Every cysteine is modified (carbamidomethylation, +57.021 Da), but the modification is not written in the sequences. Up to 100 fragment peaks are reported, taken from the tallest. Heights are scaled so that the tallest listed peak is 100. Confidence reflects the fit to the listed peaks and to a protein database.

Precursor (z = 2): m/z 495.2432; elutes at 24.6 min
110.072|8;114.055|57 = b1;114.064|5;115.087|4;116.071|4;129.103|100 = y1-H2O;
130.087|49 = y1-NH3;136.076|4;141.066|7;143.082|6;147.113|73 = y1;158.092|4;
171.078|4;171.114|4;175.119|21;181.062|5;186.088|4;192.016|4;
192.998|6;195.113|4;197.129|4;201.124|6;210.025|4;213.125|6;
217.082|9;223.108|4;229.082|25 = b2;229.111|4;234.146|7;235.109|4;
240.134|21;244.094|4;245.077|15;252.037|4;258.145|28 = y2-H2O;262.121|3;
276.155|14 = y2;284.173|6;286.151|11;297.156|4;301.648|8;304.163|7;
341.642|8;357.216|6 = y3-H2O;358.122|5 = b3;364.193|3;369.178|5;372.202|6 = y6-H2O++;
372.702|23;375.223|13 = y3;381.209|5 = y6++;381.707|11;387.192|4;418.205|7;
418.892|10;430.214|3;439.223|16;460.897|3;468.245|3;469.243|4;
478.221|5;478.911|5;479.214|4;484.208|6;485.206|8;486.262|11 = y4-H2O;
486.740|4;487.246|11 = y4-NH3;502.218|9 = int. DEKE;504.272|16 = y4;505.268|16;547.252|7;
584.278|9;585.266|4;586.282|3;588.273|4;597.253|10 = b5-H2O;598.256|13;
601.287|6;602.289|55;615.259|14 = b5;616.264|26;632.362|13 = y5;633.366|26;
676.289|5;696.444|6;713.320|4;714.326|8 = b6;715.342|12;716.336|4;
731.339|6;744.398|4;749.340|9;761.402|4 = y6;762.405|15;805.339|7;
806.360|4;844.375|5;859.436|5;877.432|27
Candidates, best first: {"[Acetyl]-ADEKEVEK": "very high, 99%"}
Modified residues: acetylation on the N-terminus
Molecular formula: C41H68N10O18
Precursor mass error: +0.5 ppm
Matched intensity: 43%
Cleavages seen: 7 of 7
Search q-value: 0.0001

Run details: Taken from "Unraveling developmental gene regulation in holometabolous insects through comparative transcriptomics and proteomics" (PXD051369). Derived from Bombyx mori. Sample conditions: material: whole animal; time: egg, freshly laid (white); stage: egg. The protease here was trypsin. Measured on Orbitrap Exploris 480 (HCD).